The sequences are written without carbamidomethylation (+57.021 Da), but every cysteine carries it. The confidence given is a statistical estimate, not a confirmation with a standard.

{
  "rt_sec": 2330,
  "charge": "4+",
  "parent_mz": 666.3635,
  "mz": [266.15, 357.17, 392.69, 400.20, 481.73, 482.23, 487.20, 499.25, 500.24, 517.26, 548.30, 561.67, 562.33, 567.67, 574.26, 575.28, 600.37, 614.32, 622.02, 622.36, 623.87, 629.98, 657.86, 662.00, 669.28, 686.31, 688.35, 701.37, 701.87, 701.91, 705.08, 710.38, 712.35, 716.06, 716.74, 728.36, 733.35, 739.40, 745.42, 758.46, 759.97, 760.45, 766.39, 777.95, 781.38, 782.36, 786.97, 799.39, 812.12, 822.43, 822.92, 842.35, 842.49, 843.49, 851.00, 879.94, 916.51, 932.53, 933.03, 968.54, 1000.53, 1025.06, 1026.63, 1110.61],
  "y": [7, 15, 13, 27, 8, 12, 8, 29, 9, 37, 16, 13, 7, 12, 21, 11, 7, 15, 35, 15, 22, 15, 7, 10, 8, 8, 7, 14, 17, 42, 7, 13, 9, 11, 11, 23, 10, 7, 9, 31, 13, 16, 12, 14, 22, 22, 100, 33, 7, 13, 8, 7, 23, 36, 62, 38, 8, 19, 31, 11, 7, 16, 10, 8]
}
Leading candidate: TQSISPNAYQGLGVSGLTKLVTDGKK, highly likely, 90%
Modified residues: none
Precursor error: -3.3 ppm
Explained intensity: 56%
Cleavages seen: 11 of 25
Species: Mycobacterium phage
Precursor neutral mass: 2661.425 Da
Order taken from the database: T1-S5, G13-V14, S15-K19, L20-V21, T22-K26
What each peak is: 786.97: y16++, 851.00: y17++, 701.91: y14++, 517.26: b5+, 622.02: y18+++, 799.39: b8+, 933.03: y18++ isotope, 758.46: y15++, 499.25: b5-H2O+, 728.36: b7+, 842.49: y17-NH3++, 782.36: b8-NH3+, 623.87: y12++, 781.38: b8-H2O+, 574.26: int. PNAYQ, 932.53: y18++, 1025.06: y20++, 760.45: y7+, 548.30: y5+, 614.32: b6+, 567.67: y17+++, 716.06: y21+++

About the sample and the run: The sample was prepared from Mycobacterium phage Bxb1. Highly purified mycobacteriophage Bxb1 particles were digested to identify the proteins associated with the phage particle. A single run of purified phage particles was analysed. Sample details: material: purified phage particles; extract: SDS lysate, S-trap tryptic digest. The protease used was trypsin. Instrument for these spectra: timsTOF Pro 2.